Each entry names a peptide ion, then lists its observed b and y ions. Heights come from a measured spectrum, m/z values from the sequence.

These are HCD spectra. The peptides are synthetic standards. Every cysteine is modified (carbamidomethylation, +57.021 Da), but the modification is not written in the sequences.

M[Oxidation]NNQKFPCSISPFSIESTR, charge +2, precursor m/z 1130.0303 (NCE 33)
175.119:0.06 "y1"
262.086:0.07 "b2"
363.199:0.07 "y3"
376.129:0.18 "b3"
492.241:0.07 "y4"
504.187:0.23 "b4"
632.282:0.11 "b5"
692.357:0.04 "y6"
779.350:0.33 "b6"
814.393:0.06 "y14++"
878.440:0.05 "y15++"
936.479:0.32 "y8"
1023.511:0.39 "y9"
1223.627:0.10 "y11"
1480.710:1.00 "y13"
1627.778:0.21 "y14"

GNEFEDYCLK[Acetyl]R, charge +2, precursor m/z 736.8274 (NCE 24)
172.072:0.29 "b2"
175.119:0.23 "y1"
301.114:0.48 "b3"
345.224:0.25 "y2"
448.183:0.13 "b4"
458.309:0.22 "y3"
513.240:0.02 "y7++"
577.225:0.09 "b5"
586.774:0.15 "y8++"
618.339:0.56 "y4"
651.295:0.10 "y9++"
692.252:0.07 "b6"
708.317:0.02 "y10++"
781.403:0.45 "y5"
855.316:0.07 "b7"
896.429:0.85 "y6"
1015.346:0.03 "b8"
1025.472:1.00 "y7"
1128.430:0.03 "b9"
1172.541:0.68 "y8"
1298.536:0.04 "b10"
1301.583:0.11 "y9"

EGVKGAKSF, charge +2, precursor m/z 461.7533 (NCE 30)
166.086:0.79 "y1"
187.071:0.32 "b2"
253.118:1.00 "y2"
319.187:0.11 "y6++"
379.214:0.66 "b8++"
397.232:0.51 "y8++"
509.272:0.58 "y5"
542.293:0.19 "b6"
637.367:0.58 "y6"
670.388:0.38 "b7"
757.420:0.25 "b8"

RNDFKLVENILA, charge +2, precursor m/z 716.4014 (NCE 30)
203.139:0.12 "y2"
271.151:0.02 "b2"
316.223:0.02 "y3"
386.178:0.22 "b3"
387.716:0.04 "b6++"
430.266:0.05 "y4"
437.251:0.06 "b7++"
501.772:0.21 "b8++"
533.247:0.21 "b4"
558.793:0.46 "b9++"
615.336:1.00 "b10++"
658.377:0.22 "y6"
661.342:0.21 "b5"
671.878:0.33 "b11++"
774.426:0.26 "b6"
873.494:0.28 "b7"
1002.537:0.23 "b8"
1116.580:0.10 "b9"
1229.664:0.08 "b10"

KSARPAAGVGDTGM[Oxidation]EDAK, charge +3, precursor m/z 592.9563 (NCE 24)
147.113:0.05 "y1"
218.150:0.26 "y2"
370.214:0.05 "b8++"
384.166:0.08 "y7++"
419.748:0.64 "b9++"
448.259:0.10 "b10++"
470.190:0.08 "y9++"
505.773:0.33 "b11++"
519.724:0.05 "y10++"
556.296:0.18 "b12++"
609.255:0.05 "y5"
666.276:0.18 "y6"
682.399:0.08 "b7"
722.846:0.05 "b15++"
739.421:0.10 "b8"
767.324:0.26 "y7"
780.360:0.41 "b16++"
781.367:0.15 "y16++"
815.878:0.10 "b17++"
824.883:1.00 "y17++"
838.489:0.10 "b9"
882.351:0.10 "y8"
939.372:0.46 "y9"

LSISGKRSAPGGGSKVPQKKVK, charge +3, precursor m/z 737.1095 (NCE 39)
147.113:0.33 "y1"
201.123:0.44 "b2"
246.181:0.30 "y2"
364.245:0.07 "y6++"
374.276:0.31 "y3"
401.239:0.06 "b4"
502.371:0.18 "y4"
606.875:0.05 "y12++"
628.341:0.07 "b14++"
630.430:0.08 "y5"
655.401:0.07 "y13++"
692.389:0.25 "b15++"
727.482:1.00 "y6"
741.923:0.22 "b16++"
854.479:0.07 "b18++"
900.526:0.19 "b9"
905.044:0.10 "y18++"
948.560:0.21 "y19++"
1048.619:0.11 "y21++"
1054.600:0.12 "b11"
1111.622:0.07 "b12"
1168.643:0.07 "b13"
1255.675:0.12 "b14"
1383.770:0.10 "b15"
1482.839:0.08 "b16"

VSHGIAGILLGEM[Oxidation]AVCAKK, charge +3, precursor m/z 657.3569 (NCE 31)
147.113:0.21 "y1"
187.108:0.04 "b2"
275.208:0.12 "y2"
324.167:0.11 "b3"
346.245:0.10 "y3"
368.211:0.05 "b8++"
381.188:0.13 "b4"
412.212:0.11 "y7++"
424.753:0.09 "b9++"
476.733:0.04 "y8++"
494.272:0.17 "b5"
505.244:0.26 "y9++"
506.276:0.31 "y4"
561.786:0.30 "y10++"
565.309:0.17 "b6"
574.327:0.09 "b12++"
605.344:0.21 "y5"
618.328:0.13 "y11++"
622.331:0.50 "b7"
647.845:0.03 "b13++"
676.381:0.30 "y6"
735.415:1.00 "b8"
738.899:0.11 "y14++"
823.416:0.25 "y7"
823.952:0.15 "y16++"
848.499:0.67 "b9"
892.482:0.09 "y17++"
952.459:0.12 "y8"
961.583:0.05 "b10"
1009.481:0.78 "y9"
1122.565:0.22 "y10"
1235.649:0.04 "y11"